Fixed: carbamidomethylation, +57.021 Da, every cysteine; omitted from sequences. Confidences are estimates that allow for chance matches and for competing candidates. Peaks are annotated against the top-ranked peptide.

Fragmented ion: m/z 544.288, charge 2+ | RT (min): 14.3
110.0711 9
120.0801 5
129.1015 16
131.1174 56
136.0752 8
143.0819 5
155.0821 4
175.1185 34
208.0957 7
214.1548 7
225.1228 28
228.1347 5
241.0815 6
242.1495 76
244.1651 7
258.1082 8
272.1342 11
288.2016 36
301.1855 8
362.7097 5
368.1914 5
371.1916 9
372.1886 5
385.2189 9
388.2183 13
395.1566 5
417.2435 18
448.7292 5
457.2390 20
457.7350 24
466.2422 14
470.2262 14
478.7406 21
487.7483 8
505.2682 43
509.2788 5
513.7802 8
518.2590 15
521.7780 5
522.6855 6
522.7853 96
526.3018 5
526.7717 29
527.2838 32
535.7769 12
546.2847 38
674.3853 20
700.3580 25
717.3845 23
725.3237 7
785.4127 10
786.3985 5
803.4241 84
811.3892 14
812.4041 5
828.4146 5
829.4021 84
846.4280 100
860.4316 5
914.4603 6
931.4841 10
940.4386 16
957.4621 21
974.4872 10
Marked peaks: y1 = 175.1185, y2 = 288.2016, y3 = 417.2435, y4 = 546.2847, y5 = 717.3845, y6 = 846.4280, y7 = 974.4872, y7²⁺ = 487.7483, b2 = 242.1495, b3 = 371.1916, b7²⁺ = 457.2390, y5-NH3 = 700.3580, y6-H2O = 828.4146, y6-NH3 = 829.4021, y7-NH3 = 957.4621, y7-H2O²⁺ = 478.7406, b2-NH3 = 225.1228, a2 = 214.1548, p-NH3²⁺ = 535.7769, internal-QE = 258.1082
Best hit: LQEK(+43.01)EELR, very likely, 90%
Mods: carbamylation on K4 | Molecular formula: C45H78N14O17 | Calculated monoisotopic mass: 1086.5669 Da | Explained intensity: 47% | Observed mass: 1086.561 Da

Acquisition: The sample under study is from Homo sapiens. Conditions of this sample: material: colon biopsy tissue; clinical group: severe ulcerative colitis; treatment: none (no infliximab history). Peptides were produced with trypsin as the protease. MS instrument: Orbitrap Exploris 480 | fragmentation: HCD.